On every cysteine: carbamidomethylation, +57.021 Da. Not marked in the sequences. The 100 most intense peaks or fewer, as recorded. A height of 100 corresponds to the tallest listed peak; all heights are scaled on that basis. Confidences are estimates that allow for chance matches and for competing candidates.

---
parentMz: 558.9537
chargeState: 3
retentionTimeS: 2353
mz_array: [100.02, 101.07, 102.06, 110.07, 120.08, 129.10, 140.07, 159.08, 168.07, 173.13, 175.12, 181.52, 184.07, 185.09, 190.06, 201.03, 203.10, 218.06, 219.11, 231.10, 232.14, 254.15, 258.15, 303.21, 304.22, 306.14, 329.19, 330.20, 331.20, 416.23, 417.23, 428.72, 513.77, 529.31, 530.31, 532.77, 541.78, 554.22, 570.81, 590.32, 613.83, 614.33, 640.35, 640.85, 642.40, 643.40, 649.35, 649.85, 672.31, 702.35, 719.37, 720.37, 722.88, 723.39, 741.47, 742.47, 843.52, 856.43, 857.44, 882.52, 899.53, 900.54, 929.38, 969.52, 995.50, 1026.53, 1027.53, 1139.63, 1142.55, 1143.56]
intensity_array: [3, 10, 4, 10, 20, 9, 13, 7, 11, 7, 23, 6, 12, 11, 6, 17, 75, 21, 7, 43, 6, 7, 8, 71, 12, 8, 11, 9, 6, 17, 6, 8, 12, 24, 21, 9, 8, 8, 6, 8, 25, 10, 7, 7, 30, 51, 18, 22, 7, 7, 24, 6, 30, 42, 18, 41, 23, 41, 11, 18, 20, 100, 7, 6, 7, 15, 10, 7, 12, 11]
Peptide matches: {"TEFASLGIHEATDKR": "99%"}
Chemical formula: C72H115N21O25
Calculated mass: 1673.8373 Da
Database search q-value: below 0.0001
Source protein: Uncharacterized protein (TGME49_266435, S8G7E2)
Residues: 1082-1096
Fragment ions: 102.06 = Imm-E; 110.07 = Imm-H; 120.08 = Imm-F; 159.08 = int AS; 175.12 = y1; 203.10 = a2; 219.11 = int FA; 231.10 = b2; 258.15 = int SLG; 303.21 = y2; 304.22 = y2 13C; 428.72 = y7 2+; 513.77 = y9 2+; 590.32 = y5; 613.83 = y11 2+; 614.33 = y11 2+ 13C; 640.35 = y12-H2O 2+; 640.85 = y12-H2O 2+ 13C; 649.35 = y12 2+; 649.85 = y12 2+ 13C; 702.35 = y6-NH3; 719.37 = y6; 722.88 = y13 2+; 723.39 = y13 2+ 13C; 856.43 = y7; 857.44 = y7 13C; 969.52 = y8; 1026.53 = y9; 1027.53 = y9 13C; 1139.63 = y10

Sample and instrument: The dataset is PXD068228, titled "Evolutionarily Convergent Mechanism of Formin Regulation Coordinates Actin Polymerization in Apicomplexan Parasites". The sample originates from Toxoplasma gondii ME49. Recorded for this sample: strain: ME49; extract: in-gel tryptic digest. Digestion enzyme: trypsin. Measurements were performed with Orbitrap Eclipse as the instrument.